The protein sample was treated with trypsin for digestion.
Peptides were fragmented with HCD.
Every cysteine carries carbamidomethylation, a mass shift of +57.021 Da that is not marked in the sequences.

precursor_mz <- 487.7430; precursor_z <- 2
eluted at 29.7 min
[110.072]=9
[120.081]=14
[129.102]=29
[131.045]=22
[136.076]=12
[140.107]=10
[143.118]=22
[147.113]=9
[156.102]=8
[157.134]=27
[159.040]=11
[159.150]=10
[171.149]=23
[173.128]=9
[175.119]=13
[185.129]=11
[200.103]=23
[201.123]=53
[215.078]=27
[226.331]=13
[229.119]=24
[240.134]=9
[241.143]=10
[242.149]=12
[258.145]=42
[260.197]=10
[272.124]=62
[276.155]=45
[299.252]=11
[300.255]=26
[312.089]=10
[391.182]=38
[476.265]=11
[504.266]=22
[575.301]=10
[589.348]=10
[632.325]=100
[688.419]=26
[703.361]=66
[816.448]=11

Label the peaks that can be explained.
{"y6": 632.325, "y7": 703.361, "b2": 272.124, "internal LD-CO": 201.123, "y2": 276.155, "y2-H2O": 258.145, "y3": 391.182, "y1-H2O": 129.102, "internal LA-CO": 157.134, "internal LD": 229.119, "internal AGA": 200.103, "a1": 131.045, "y4": 504.266, "internal LAG": 242.149, "b1": 159.040, "internal LA": 185.129, "y8": 816.448, "y5": 575.301, "y1": 147.113}

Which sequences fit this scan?
[Carbamyl]-DLAGALDEK
Estimated probability: 0.85

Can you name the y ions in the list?
y1, y2, y3, y4, y5, y6, y7 and y8.